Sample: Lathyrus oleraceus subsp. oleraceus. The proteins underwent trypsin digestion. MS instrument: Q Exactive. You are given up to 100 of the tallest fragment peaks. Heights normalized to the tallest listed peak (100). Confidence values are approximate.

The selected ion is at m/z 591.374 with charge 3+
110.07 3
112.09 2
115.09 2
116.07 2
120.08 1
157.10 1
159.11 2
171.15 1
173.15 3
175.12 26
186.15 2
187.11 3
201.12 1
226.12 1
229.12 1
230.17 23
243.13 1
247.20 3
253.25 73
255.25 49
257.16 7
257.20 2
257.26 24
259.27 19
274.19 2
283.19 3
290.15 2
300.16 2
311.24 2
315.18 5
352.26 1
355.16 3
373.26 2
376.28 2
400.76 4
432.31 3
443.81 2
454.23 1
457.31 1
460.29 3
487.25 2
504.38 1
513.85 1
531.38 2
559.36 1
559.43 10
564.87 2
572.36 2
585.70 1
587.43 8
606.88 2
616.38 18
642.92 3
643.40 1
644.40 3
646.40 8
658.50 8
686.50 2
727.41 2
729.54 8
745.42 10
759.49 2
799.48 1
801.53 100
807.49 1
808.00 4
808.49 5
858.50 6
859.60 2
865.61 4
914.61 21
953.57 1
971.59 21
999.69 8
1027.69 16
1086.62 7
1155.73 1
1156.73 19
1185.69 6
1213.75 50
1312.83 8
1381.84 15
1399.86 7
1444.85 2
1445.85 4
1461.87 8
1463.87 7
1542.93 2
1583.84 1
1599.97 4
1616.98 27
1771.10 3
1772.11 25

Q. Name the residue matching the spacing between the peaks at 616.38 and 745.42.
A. The distance between the peaks is 129.04, which fits the residue mass of glutamate (E), 129.04.

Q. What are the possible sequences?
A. [+229.1629]-K[+229.1629]VDLLEGVSVVR
ID confidence: firm

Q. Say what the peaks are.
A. 112.09 [imm(R-NH3)], 157.10 [internal GV], 159.11 [internal VS-CO], 175.12 [y1], 187.11 [internal VS], 201.12 [internal DL-CO], 229.12 [internal DL], 230.17 [tag ion], 243.13 [internal LE], 257.16 [y2-NH3], 274.19 [y2], 300.16 [internal LEG], 373.26 [y3], 460.29 [y4], 559.36 [y5], 559.43 [a1], 585.70 [precursor-NH3+++], 587.43 [b1], 616.38 [y6], 658.50 [a2], 686.50 [b2], 727.41 [y7-H2O], 745.42 [y7], 801.53 [b3], 858.50 [y8], 914.61 [b4], 953.57 [y9-H2O], 971.59 [y9], 999.69 [a5], 1027.69 [b5], 1086.62 [y10], 1156.73 [b6], 1185.69 [y11], 1213.75 [b7], 1312.83 [b8], 1381.84 [b9-H2O], 1399.86 [b9], 1772.11 [precursor]

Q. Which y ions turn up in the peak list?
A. y1, y2, y3, y4, y5, y6, y7, y8, y9, y10 and y11.

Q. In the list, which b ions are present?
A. b1, b2, b3, b4, b5, b6, b7, b8 and b9.

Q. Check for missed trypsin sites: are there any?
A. No cut occurred after K1, so the count is 1.

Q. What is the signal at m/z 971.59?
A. The signal at m/z 971.59 is annotated y9: the last 9 residues (LLEGVSVVR), charge 1+.